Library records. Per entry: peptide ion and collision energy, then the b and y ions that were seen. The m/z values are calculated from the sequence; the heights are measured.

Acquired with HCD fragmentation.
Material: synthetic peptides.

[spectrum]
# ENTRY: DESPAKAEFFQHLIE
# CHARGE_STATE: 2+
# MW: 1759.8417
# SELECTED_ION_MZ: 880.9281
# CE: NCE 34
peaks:
pic 148.060 intensité 53 y1
pic 245.077 intensité 615 b2
pic 261.145 intensité 99 y2
pic 332.109 intensité 232 b3
pic 350.169 intensité 11 b7^2
pic 374.229 intensité 24 y3
pic 429.162 intensité 70 b4
pic 488.225 intensité 39 b9^2
pic 500.199 intensité 74 b5
pic 511.287 intensité 246 y4
pic 561.759 intensité 69 b10^2
pic 625.788 intensité 41 b11^2
pic 628.294 intensité 49 b6
pic 631.332 intensité 32 y10^2
pic 639.346 intensité 62 y5
pic 694.318 intensité 1000 b12^2
pic 699.331 intensité 121 b7
pic 715.377 intensité 94 y12^2
pic 750.859 intensité 339 b13^2
pic 758.893 intensité 58 y13^2
pic 786.414 intensité 75 y6
pic 807.402 intensité 91 b14^2
pic 823.415 intensité 18 y14^2
pic 828.373 intensité 153 b8
pic 933.483 intensité 47 y7
pic 975.442 intensité 199 b9
pic 1062.526 intensité 53 y8
pic 1122.510 intensité 141 b10
pic 1133.563 intensité 107 y9
pic 1250.569 intensité 497 b11
pic 1261.658 intensité 51 y10
pic 1332.695 intensité 31 y11
pic 1387.628 intensité 35 b12
pic 1429.747 intensité 25 y12

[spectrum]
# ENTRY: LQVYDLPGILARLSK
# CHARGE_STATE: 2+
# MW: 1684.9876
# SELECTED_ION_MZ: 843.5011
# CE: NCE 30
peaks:
pic 147.113 intensité 9 y1
pic 234.145 intensité 20 y2
pic 242.150 intensité 566 b2
pic 341.218 intensité 218 b3
pic 347.229 intensité 10 y3
pic 477.808 intensité 38 y9^2
pic 503.330 intensité 23 y4
pic 504.282 intensité 19 b4
pic 534.350 intensité 23 y10^2
pic 574.367 intensité 36 y5
pic 591.864 intensité 7 y11^2
pic 619.309 intensité 127 b5
pic 673.396 intensité 62 y12^2
pic 687.451 intensité 80 y6
pic 722.930 intensité 135 y13^2
pic 732.393 intensité 60 b6
pic 786.959 intensité 40 y14^2
pic 800.535 intensité 14 y7
pic 857.557 intensité 58 y8
pic 886.467 intensité 7 b8
pic 954.609 intensité 1000 y9
pic 999.551 intensité 15 b9
pic 1067.693 intensité 222 y10
pic 1112.635 intensité 7 b10
pic 1182.720 intensité 170 y11
pic 1339.773 intensité 8 b12
pic 1345.784 intensité 231 y12
pic 1444.852 intensité 176 y13
pic 1452.857 intensité 8 b13
pic 1539.889 intensité 3 b14

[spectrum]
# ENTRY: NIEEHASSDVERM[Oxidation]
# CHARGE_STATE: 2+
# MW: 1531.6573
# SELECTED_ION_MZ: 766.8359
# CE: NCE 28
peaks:
pic 166.053 intensité 670 y1
pic 228.134 intensité 525 b2
pic 322.154 intensité 215 y2
pic 357.177 intensité 426 b3
pic 451.197 intensité 95 y3
pic 486.219 intensité 330 b4
pic 524.230 intensité 541 y9^2
pic 550.265 intensité 378 y4
pic 588.751 intensité 417 y10^2
pic 623.278 intensité 573 b5
pic 653.272 intensité 1000 y11^2
pic 665.292 intensité 110 y5
pic 684.313 intensité 217 b12^2
pic 694.315 intensité 570 b6
pic 709.814 intensité 212 y12^2
pic 752.324 intensité 295 y6
pic 781.348 intensité 142 b7
pic 839.356 intensité 945 y7
pic 910.393 intensité 935 y8
pic 1047.452 intensité 652 y9
pic 1176.495 intensité 275 y10
pic 1211.517 intensité 125 b11
pic 1305.538 intensité 332 y11

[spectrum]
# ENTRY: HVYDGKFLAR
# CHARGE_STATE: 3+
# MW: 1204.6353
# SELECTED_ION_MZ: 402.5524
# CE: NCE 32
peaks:
pic 175.119 intensité 299 y1
pic 237.135 intensité 402 b2
pic 246.156 intensité 229 y2
pic 253.658 intensité 8 y4^2
pic 317.705 intensité 16 y5^2
pic 346.216 intensité 62 y6^2
pic 359.240 intensité 507 y3
pic 400.198 intensité 59 b3
pic 403.730 intensité 34 y7^2
pic 424.208 intensité 15 b7^2
pic 485.261 intensité 49 y8^2
pic 506.309 intensité 1000 y4
pic 515.225 intensité 141 b4
pic 534.795 intensité 9 y9^2
pic 572.246 intensité 68 b5
pic 634.404 intensité 21 y5
pic 691.425 intensité 83 y6
pic 700.341 intensité 29 b6
pic 806.452 intensité 91 y7
pic 969.515 intensité 15 y8